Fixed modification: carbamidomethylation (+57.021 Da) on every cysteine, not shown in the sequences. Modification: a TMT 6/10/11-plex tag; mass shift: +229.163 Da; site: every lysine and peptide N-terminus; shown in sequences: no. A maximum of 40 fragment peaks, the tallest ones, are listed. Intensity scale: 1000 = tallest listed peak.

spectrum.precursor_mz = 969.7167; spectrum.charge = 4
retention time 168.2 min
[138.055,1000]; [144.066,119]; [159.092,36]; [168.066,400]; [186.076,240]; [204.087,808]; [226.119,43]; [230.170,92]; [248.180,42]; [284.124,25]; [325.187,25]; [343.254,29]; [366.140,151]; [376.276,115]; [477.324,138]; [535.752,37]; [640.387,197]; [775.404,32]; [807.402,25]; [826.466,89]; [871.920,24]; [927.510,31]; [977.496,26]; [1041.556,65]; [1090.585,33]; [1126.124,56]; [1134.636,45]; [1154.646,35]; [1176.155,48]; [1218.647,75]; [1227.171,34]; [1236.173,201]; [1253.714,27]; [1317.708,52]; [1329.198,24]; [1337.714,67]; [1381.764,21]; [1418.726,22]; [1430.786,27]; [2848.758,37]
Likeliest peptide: LNDTTLQVLNTWYTK, glycosylated (about 1607 Da of glycan, composition uncertain), taking the precursor as the M+1 isotope peak [90%]
Neutral mass: 3874.838 Da
Ion assignments:
- oxonium HexNAc fragment, 138.055
- oxonium HexNAc, 204.087
- oxonium HexNAc-2H2O, 168.066
- oxonium HexNAc-H2O, 186.076
- Y1²⁺, 1236.173
- y3, 640.387
- oxonium HexHexNAc, 366.140
- y2, 477.324
- oxonium HexNAc fragment, 144.066
- y1, 376.276
- cleaved tag, 230.170
- y4, 826.466
- Y2²⁺, 1337.714
- y6, 1041.556
- Y0²⁺, 1134.636
- imm W, 159.092
- y7, 1154.646
- y5, 927.510
- b1, 343.254
- y8, 1253.714
- y9, 1381.764

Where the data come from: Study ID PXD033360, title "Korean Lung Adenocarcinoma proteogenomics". The specimen is from Homo sapiens. The proteins had been digested by trypsin. Acquisition details: instrument Q Exactive, fragmentation HCD.